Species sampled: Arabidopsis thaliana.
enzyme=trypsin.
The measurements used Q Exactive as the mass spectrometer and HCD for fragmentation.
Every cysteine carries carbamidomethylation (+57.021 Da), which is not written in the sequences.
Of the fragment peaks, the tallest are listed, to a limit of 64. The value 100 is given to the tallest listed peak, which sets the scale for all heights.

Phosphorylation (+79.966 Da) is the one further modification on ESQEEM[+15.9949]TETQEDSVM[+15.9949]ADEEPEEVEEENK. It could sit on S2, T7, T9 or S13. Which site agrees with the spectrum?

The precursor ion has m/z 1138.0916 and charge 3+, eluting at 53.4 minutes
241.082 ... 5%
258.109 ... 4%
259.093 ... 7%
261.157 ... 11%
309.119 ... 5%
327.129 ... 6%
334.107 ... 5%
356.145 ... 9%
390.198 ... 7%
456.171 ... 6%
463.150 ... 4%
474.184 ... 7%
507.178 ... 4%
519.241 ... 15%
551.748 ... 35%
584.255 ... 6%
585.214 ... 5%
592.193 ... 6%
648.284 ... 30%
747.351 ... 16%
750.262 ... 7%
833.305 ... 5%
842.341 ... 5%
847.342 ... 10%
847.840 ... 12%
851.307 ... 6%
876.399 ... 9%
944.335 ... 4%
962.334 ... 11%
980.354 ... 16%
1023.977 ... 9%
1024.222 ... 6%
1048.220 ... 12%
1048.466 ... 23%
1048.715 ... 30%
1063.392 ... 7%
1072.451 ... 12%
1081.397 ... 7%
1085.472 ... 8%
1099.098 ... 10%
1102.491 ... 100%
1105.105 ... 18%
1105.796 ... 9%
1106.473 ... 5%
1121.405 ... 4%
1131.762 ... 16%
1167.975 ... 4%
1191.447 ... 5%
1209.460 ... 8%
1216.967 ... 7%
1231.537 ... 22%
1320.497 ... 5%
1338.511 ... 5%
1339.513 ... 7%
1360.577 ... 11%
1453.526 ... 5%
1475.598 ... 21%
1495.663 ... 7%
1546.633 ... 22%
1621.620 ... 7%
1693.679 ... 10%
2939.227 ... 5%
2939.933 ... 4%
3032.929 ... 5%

Localization to S13 is in line with b9+ at 1081.397, b10+ at 1209.460 and b12+ at 1453.526; localization to T9 is not. b8+ at 980.354, b9+ at 1081.397 and b10+ at 1209.460 can be explained by S13 but not by T7. The assignment to S13 agrees with b8+ at 980.354, b9+ at 1081.397 and b10+ at 1209.460, while the assignment to S2 does not. S13 bears the modification, and the peptide is ESQEEM[+15.9949]TETQEDS[+79.9663]VM[+15.9949]ADEEPEEVEEENK.

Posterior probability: 0.99
Ions assigned:
* 241.082 = EE-H2O internal
* 258.109 = QE internal
* 259.093 = EE internal
* 261.157 = y2+
* 327.129 = b3-H2O+
* 334.107 = M[+15.9949]AD internal
* 356.145 = EEP internal
* 390.198 = y3+
* 456.171 = b4-H2O+
* 463.150 = M[+15.9949]ADE internal
* 474.184 = b4+
* 507.178 = EEM[+15.9949]T internal
* 519.241 = y4+
* 551.748 = y9++
* 584.255 = PEEVE internal
* 585.214 = b5-H2O+
* 648.284 = y5+
* 747.351 = y6+
* 750.262 = b6+
* 833.305 = b7-H2O+
* 847.342 = y14++
* 847.840 = y14++ isotope
* 851.307 = b7+
* 876.399 = y7+
* 962.334 = b8-H2O+
* 980.354 = b8+
* 1063.392 = b9-H2O+
* 1081.397 = b9+
* 1085.472 = y9-NH3+
* 1102.491 = y9+
* 1167.975 = y20-H3PO4++
* 1191.447 = b10-H2O+
* 1209.460 = b10+
* 1216.967 = y20++
* 1231.537 = y10+
* 1320.497 = b11-H2O+
* 1338.511 = b11+
* 1339.513 = b11+ isotope
* 1360.577 = y11+
* 1453.526 = b12+
* 1475.598 = y12+
* 1546.633 = y13+
* 1621.620 = b14-H3PO4+
* 1693.679 = y14+